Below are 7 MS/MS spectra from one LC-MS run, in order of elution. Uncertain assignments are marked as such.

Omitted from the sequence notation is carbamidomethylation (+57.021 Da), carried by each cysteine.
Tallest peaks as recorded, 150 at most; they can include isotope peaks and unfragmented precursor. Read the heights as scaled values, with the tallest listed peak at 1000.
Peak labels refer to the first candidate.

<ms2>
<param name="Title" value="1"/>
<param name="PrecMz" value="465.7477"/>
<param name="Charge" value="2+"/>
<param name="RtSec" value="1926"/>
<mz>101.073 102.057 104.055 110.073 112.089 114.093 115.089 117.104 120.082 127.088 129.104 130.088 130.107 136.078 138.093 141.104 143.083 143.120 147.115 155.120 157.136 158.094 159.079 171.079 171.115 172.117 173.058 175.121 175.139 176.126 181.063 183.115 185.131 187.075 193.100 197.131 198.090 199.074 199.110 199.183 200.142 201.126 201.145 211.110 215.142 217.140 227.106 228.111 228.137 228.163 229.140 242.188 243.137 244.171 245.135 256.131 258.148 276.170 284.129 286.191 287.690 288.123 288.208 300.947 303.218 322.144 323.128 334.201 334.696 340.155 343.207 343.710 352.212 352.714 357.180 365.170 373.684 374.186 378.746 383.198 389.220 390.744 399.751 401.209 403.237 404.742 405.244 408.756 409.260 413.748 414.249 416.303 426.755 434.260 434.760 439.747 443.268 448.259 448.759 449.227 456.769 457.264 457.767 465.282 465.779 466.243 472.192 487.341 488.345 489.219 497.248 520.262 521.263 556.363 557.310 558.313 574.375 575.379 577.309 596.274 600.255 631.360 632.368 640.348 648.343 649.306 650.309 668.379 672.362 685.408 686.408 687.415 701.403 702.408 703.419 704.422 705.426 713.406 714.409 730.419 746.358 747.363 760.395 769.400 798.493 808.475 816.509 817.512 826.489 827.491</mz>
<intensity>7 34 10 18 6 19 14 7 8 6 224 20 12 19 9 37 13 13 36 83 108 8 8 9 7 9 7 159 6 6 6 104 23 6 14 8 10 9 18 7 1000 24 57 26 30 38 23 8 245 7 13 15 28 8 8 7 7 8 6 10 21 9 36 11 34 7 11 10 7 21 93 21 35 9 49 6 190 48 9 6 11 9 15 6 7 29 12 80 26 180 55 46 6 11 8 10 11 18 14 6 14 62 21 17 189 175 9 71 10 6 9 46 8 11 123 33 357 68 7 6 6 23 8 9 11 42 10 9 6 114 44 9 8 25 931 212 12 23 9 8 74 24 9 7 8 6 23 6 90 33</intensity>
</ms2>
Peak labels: 147.115 y1 | 389.220 y3 | 520.262 y4 | 649.306 y5 | 746.358 y6 | 373.684 y6 2+ | 185.131 b2 | 129.104 y1-H2O | 130.088 y1-NH3 | 258.148 y2-NH3 | 365.170 y6-NH3 2+ | 157.136 a2 | 101.073 imm Q | 102.057 imm E | 104.055 imm M | 130.107 y1-H2O isotope | 374.186 y6 2+ isotope | 521.263 y4 isotope | 650.309 y5 isotope | 747.363 y6 isotope
Proposed peptide: ALPEMNQK - 85%

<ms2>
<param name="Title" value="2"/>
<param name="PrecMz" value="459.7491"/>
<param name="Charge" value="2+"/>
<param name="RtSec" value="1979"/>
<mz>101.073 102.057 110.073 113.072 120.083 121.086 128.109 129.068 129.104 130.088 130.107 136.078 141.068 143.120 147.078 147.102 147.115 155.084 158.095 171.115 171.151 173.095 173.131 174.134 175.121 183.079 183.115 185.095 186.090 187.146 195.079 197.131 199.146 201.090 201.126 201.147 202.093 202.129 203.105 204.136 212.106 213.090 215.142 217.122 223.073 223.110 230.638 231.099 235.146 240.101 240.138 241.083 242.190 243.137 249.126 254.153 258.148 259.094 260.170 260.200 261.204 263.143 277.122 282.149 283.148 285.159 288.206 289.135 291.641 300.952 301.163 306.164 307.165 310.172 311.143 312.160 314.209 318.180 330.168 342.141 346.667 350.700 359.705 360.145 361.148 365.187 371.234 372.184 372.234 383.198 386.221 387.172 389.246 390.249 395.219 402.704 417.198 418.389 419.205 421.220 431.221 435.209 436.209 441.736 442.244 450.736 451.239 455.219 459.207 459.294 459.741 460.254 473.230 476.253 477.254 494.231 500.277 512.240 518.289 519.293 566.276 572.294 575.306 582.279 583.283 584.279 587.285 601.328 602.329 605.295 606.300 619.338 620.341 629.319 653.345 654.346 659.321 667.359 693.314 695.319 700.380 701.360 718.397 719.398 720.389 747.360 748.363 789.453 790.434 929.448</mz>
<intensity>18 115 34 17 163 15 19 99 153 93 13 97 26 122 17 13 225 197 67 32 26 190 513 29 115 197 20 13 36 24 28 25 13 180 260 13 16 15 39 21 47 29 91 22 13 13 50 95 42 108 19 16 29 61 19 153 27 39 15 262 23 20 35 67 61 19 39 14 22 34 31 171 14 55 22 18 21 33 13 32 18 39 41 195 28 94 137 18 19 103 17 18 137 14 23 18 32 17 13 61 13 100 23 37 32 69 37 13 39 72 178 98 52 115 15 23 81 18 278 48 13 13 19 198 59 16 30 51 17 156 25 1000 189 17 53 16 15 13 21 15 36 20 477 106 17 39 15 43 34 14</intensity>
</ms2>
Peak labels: 147.115 y1 | 260.200 y2 | 389.246 y3 | 518.289 y4 | 619.338 y5 | 310.172 y5 2+ | 718.397 y6 | 359.705 y6 2+ | 789.453 y7 | 395.219 y7 2+ | 201.090 b2 | 129.104 y1-H2O | 130.088 y1-NH3 | 242.190 y2-H2O | 371.234 y3-H2O | 500.277 y4-H2O | 601.328 y5-H2O | 301.163 y5-H2O 2+ | 350.700 y6-H2O 2+ | 386.221 y7-H2O 2+ | 183.079 b2-H2O | 282.149 b3-H2O | 383.198 b4-H2O | 512.240 b5-H2O | 102.057 a1 | 173.095 a2 | 450.736 precursor-H2O 2+ | 143.120 int(AV-CO) | 171.115 int(AV) | 173.131 int(VT-CO) | 183.115 int(VT-H2O) | 201.126 int(VT) | 203.105 int(TE-CO) | 213.090 int(TE-H2O) | 215.142 int(EL-CO) | 231.099 int(TE) | 241.083 int(EE-H2O) | 243.137 int(EL) | 259.094 int(EE) | 312.160 int(VTE-H2O) | 330.168 int(VTE) | 360.145 int(TEE) | 372.184 int(EEL) | 473.230 int(TEEL) | 130.107 y1-H2O isotope | 174.134 int(VT-CO) isotope | 202.093 b2 isotope | 202.129 int(VT) isotope | 261.204 y2 isotope | 361.148 int(TEE) isotope | 372.234 y3-H2O isotope | 390.249 y3 isotope | 451.239 precursor-H2O 2+ isotope | 519.293 y4 isotope | 602.329 y5-H2O isotope | 620.341 y5 isotope | 719.398 y6 isotope
Proposed peptide: EAVTEELK - 99%

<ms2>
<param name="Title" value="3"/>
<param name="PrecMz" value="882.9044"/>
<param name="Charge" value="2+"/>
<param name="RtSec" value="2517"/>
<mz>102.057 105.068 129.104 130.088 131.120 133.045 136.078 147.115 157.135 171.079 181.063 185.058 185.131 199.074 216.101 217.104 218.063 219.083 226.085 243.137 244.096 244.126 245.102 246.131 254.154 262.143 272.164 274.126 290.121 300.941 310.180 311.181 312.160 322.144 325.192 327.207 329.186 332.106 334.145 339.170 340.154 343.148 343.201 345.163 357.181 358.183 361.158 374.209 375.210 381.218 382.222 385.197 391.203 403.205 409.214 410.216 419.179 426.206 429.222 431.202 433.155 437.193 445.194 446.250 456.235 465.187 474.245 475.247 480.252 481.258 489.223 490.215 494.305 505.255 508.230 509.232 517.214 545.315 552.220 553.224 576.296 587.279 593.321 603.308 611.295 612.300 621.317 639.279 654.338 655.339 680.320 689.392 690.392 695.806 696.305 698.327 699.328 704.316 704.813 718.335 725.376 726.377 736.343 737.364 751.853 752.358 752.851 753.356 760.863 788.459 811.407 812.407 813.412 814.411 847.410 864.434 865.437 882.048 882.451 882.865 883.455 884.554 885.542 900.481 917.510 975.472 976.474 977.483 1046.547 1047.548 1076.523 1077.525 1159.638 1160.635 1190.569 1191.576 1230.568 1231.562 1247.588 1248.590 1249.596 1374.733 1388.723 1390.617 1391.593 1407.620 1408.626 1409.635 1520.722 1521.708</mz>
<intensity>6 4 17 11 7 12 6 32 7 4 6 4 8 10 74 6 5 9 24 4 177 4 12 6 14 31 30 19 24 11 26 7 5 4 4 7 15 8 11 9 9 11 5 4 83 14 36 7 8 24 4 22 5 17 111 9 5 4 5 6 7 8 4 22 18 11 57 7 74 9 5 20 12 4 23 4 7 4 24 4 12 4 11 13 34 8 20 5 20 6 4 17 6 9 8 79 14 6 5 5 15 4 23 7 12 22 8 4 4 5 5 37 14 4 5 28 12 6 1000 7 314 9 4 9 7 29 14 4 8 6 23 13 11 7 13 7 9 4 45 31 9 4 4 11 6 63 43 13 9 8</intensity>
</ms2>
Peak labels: none made
Proposed peptide: no confident match

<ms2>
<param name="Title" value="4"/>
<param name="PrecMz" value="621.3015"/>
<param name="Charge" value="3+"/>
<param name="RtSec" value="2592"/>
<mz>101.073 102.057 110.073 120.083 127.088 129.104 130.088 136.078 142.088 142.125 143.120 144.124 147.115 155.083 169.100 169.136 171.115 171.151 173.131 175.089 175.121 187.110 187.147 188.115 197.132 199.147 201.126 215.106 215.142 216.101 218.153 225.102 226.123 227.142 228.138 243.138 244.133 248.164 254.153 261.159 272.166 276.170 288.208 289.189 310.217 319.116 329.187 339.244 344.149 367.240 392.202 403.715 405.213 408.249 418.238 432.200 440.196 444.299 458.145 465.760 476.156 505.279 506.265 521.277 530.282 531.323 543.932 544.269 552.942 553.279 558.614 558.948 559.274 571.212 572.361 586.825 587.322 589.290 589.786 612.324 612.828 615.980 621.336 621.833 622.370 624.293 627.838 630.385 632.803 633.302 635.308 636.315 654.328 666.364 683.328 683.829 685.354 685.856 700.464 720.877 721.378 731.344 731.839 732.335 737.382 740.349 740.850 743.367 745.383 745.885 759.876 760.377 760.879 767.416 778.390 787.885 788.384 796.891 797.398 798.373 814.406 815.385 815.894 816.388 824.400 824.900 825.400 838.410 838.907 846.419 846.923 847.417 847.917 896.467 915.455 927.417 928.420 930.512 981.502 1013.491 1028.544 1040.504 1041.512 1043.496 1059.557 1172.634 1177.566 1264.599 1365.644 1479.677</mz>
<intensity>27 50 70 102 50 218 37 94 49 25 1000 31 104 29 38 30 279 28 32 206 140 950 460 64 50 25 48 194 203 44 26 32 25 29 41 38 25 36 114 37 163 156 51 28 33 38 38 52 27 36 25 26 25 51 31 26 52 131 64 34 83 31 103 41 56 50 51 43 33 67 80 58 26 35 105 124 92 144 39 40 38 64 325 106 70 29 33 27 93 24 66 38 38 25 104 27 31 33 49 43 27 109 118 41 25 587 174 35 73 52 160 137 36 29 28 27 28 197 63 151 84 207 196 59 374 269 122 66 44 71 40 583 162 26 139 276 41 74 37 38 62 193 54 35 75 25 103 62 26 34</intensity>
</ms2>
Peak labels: none made
Proposed peptide: no confident match

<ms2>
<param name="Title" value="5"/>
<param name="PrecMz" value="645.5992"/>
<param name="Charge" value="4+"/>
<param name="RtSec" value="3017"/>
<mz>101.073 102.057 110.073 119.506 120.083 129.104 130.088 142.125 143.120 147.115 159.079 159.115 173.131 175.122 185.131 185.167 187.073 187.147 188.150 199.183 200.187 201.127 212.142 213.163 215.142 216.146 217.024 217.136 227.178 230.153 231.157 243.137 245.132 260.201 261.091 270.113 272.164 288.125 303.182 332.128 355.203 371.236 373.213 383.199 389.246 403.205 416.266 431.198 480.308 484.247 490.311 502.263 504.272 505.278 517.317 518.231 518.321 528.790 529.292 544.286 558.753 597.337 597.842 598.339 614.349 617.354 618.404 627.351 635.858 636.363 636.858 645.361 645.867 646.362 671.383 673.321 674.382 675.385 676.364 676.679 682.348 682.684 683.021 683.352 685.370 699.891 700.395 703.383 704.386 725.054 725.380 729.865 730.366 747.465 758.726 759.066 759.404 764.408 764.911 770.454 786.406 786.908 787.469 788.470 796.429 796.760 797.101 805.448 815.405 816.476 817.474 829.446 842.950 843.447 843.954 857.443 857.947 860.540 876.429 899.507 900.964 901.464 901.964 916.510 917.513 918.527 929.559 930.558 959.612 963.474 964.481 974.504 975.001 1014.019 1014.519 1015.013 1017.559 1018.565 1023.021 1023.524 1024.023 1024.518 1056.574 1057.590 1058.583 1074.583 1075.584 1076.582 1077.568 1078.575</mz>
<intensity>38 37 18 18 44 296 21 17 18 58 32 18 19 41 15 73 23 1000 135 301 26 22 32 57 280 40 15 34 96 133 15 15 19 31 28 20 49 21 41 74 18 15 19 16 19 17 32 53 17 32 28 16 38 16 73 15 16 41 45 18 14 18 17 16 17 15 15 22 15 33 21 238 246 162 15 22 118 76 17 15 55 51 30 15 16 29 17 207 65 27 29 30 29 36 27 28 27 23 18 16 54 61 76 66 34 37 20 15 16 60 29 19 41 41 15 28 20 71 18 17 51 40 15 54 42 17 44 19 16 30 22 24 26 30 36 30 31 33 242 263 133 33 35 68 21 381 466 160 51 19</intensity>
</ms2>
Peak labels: none made
Proposed peptide: no peptide assigned

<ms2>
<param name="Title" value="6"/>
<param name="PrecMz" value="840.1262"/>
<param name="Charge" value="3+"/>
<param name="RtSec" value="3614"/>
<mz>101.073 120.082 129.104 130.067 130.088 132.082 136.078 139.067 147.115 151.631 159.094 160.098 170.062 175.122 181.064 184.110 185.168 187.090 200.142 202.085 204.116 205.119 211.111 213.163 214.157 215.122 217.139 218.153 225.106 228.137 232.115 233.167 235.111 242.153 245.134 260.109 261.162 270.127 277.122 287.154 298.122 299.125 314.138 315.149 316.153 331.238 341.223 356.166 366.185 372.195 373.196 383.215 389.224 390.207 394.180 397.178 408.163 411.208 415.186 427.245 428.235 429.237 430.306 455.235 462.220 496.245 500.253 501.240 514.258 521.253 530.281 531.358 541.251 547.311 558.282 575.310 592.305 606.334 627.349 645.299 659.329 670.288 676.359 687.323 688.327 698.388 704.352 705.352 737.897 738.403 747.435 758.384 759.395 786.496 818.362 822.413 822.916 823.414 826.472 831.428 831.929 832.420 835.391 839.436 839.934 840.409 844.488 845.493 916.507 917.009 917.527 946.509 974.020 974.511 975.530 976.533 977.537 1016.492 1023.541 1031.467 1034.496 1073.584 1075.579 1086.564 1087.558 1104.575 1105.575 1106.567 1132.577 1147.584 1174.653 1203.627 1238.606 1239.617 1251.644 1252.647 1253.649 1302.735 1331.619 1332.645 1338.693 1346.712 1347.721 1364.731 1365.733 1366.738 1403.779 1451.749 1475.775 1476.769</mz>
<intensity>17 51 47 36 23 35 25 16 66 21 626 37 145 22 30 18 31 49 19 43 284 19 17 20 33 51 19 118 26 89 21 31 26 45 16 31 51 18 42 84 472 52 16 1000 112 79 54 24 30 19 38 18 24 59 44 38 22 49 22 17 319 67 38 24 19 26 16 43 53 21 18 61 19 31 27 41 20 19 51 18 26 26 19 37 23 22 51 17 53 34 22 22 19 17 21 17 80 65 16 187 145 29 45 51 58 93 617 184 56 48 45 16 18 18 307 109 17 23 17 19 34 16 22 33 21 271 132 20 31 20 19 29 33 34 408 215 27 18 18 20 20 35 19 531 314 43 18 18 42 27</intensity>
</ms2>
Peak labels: none made
Proposed peptide: no reliable match

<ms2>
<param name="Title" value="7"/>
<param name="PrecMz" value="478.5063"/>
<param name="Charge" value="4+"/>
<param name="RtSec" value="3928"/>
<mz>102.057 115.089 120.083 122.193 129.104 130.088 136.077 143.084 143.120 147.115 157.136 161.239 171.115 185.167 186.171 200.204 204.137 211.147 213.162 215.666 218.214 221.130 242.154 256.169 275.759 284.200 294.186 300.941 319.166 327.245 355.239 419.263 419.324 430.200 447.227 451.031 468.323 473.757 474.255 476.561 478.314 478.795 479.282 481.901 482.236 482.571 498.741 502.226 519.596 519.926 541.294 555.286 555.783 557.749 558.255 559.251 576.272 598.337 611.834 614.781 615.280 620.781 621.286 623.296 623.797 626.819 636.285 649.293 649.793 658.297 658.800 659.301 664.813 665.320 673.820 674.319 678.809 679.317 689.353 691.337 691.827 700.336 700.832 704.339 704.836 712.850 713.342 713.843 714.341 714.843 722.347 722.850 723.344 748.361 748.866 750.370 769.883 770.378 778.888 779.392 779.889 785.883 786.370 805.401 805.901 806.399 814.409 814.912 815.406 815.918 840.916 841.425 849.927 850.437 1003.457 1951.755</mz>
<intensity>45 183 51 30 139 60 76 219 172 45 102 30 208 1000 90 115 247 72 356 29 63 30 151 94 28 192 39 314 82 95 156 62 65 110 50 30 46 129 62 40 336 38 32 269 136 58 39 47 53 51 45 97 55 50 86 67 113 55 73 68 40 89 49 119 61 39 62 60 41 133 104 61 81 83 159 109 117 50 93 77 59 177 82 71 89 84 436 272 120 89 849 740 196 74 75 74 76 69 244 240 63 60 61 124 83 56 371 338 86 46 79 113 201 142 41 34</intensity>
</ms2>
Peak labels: none made
Proposed peptide: none found

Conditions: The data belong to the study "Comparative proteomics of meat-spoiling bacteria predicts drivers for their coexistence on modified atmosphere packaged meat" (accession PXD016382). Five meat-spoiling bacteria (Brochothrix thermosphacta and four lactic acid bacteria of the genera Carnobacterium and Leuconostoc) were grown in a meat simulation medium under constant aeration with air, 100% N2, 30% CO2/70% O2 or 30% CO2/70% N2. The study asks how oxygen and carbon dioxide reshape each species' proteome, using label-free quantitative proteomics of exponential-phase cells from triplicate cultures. Sample details: material: bacterial cells; medium: meat simulation medium; time: exponential growth phase. Protease used: trypsin. MS2 spectra: HCD, acquired on Q Exactive HF-X.